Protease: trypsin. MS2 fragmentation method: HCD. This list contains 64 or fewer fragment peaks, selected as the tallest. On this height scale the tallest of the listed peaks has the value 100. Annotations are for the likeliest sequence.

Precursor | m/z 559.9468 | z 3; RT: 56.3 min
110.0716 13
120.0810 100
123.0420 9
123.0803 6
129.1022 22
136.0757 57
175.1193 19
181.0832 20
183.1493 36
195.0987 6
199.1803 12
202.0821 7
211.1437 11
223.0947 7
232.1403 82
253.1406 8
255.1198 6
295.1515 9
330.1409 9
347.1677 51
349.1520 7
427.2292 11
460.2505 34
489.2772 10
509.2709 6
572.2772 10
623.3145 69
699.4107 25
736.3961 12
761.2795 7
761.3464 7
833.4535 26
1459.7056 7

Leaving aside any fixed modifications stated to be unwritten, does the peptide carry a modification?
Yes, the peptide is modified: deamidation on N12.

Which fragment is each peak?
175.1193 is y1 +R, 232.1403 is y2 +G, 347.1677 is y3 +N[Deamidated], 460.2505 is y4 +L, 623.3145 is y5 +Y, 736.3961 is y6 +L, 833.4535 is y7 +P, 330.1409 is y3-NH3, 183.1493 is internal PL-CO, 202.0821 is internal SN, 211.1437 is internal PL, 349.1520 is internal SNF, 120.0810 is immonium F, 136.0757 is immonium Y

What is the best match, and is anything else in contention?
YSNFVSFPLYLN[Deamidated]GR 0.99

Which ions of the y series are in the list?
y1, y2, y3, y4, y5, y6 and y7.

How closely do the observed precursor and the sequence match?
The mass error is -0.8 ppm, as the calculated m/z is 559.9472.

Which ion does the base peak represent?
m/z 120.0810 is labelled immonium F, which refers to the immonium ion of phenylalanine.